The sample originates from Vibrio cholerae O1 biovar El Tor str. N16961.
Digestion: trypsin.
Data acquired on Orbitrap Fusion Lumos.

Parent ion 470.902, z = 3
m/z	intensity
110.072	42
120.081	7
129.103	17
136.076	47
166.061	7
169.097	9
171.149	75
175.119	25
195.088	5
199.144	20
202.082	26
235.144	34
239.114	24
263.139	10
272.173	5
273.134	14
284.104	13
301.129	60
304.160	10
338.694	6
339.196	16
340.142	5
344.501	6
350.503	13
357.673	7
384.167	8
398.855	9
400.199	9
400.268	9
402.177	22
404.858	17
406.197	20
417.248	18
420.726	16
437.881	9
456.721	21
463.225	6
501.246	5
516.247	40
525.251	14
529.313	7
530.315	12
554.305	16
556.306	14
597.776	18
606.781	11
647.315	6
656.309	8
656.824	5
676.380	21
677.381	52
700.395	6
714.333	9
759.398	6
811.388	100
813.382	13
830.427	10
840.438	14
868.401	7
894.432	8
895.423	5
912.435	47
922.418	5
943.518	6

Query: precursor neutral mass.
1409.684 Da, obtained as 3 × (m/z − 1.00728).

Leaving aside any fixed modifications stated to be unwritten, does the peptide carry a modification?
Yes. Reportable: carbamidomethylation on C7.

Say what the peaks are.
811.388 [y6] | 171.149 [a2] | 301.129 [int. YH] | 912.435 [y7] | 136.076 [imm. Y] | 110.072 [imm. H] | 516.247 [y8-H2O^2] | 235.144 [int. VY-CO] | 175.119 [y1] | 239.114 [int. HT] | 402.177 [int. YHT] | 456.721 [y7^2] | 199.144 [b2] | 406.197 [y6^2] | 597.776 [y9-H2O^2] | 417.248 [y3] | 404.858 [y9^3] | 554.305 [y4] | 525.251 [y8^2] | 273.134 [int. YH-CO] | 350.503 [y8^3] | 606.781 [y9^2] | 263.139 [int. VY] | 304.160 [y2] | 400.199 [int. VYH] | 437.881 [y10^3] | 714.333 [y5] | 894.432 [y7-H2O] | 384.167 [int. YHT-H2O] | 357.673 [y5^2] | 647.315 [y10-H2O^2] | 501.246 [int. VYHT]

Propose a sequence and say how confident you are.
VVYHTPC(cam)HLER
Match confidence: 0.99